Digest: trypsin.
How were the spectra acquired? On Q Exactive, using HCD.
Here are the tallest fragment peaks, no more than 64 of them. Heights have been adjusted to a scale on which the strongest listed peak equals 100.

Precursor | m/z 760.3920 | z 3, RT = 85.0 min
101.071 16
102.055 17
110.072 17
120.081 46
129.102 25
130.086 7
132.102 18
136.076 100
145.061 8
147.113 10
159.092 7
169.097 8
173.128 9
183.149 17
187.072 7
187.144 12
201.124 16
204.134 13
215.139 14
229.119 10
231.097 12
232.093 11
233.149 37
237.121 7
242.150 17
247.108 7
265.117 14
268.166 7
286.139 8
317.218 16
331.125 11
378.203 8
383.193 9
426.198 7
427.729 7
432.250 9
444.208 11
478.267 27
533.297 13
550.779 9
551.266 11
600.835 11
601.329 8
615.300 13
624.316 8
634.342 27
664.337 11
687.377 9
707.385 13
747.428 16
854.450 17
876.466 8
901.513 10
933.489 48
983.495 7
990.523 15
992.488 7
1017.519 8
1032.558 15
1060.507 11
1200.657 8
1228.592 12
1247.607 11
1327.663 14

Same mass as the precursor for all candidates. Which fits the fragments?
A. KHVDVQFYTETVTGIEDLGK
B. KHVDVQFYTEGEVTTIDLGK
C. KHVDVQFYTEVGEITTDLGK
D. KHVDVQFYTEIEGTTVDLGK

C

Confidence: confident
Identified fragments: y1 (147.113); y2 (204.134); y3 (317.218); y4 (432.250); y5 (533.297); y6 (634.342); y7 (747.428); y8 (876.466); y9 (933.489); y10 (1032.558); b6 (707.385); b7 (854.450); b7^2 (427.729); b8 (1017.519); b10 (1247.607); y1-18 (129.102); y1-17 (130.086); b9-18^2 (550.779); b9-17^2 (551.266); b10-18^2 (615.300); internal GE (187.072); internal IT-28 (187.144); internal EV-28 (201.124); internal IT (215.139); internal EV (229.119); internal TE (231.097); internal YT-18 (247.108); internal YT (265.117); internal EVG (286.139); immonium Q (101.071); immonium E (102.055); immonium H (110.072); immonium F (120.081); immonium Y (136.076)